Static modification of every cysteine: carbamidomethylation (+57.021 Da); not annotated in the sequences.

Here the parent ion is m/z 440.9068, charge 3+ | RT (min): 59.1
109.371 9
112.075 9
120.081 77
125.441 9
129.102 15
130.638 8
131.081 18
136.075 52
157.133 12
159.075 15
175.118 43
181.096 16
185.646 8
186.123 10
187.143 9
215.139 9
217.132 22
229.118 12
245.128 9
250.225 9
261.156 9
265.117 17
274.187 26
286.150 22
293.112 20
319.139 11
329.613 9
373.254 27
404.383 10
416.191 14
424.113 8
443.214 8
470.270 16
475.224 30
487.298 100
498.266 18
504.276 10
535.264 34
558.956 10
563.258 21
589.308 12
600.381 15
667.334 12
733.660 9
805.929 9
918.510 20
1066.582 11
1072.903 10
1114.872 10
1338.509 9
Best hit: ASPFGGGFINVVR (prob. 99%)
PTMs: none
Formula: C61H93N17O16
Monoisotopic mass: 1319.6986 Da
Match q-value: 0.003
From protein: RNA-binding protein 25-like isoform X1 (LOC116309075, A0A6P8J6Q8)
Assignments: 120.08 imm. F; 131.08 a2; 159.08 b2; 175.12 y1; 274.19 y2; 319.14 internal FGGG; 373.25 y3; 416.19 internal PFGGG; 470.27 y4-NH3; 487.30 y4; 563.26 internal PFGGGF; 600.38 y5; 918.51 y9

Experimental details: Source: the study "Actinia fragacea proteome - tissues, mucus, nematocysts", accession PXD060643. The sample under study is from Actinia fragacea. Recorded for this sample: extract: SDT buffer protein extract, trypsin digest. The enzyme used for digestion was trypsin. The mass spectrometer used for acquisition was Q Exactive HF.